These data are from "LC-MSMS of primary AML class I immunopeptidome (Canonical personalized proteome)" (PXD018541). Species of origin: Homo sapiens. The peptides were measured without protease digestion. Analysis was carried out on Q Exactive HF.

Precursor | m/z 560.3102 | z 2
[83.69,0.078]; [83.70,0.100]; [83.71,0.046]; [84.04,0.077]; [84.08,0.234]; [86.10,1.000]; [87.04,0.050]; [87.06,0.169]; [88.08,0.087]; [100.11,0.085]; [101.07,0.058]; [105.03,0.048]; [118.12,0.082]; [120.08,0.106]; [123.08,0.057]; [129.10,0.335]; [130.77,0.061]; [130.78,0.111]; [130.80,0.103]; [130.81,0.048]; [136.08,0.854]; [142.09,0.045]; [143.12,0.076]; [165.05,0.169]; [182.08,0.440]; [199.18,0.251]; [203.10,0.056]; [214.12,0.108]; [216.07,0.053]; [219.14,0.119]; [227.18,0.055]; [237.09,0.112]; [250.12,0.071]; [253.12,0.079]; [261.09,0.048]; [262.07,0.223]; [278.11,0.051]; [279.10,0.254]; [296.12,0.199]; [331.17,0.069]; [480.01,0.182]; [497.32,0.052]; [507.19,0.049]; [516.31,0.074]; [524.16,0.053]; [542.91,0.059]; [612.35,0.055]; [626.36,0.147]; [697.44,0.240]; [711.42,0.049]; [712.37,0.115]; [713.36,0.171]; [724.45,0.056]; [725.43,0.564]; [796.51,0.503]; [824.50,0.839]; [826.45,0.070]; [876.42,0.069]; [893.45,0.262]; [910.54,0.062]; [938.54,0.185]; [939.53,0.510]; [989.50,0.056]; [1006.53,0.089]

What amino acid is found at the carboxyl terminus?
Tyrosine (Y).

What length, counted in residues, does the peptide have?
9 amino acid residues.

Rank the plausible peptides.
ILNREVVNY
Certainty: 0.99
Lower-ranked matches: none in contention

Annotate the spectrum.
imm. E-H2O: 84.04
imm. L/I: 86.10
imm. N: 87.06
imm. Y: 136.08
y1: 182.08
a2: 199.18
internal-VN: 214.12
b2: 227.18
y2-H2O: 278.11
y2-NH3: 279.10
y2: 296.12
b4: 497.32
b5: 626.36
a6: 697.44
b6: 725.43
a7: 796.51
b7: 824.50
y7-NH3: 876.42
y7: 893.45
a8: 910.54
b8: 938.54
y8-NH3: 989.50
y8: 1006.53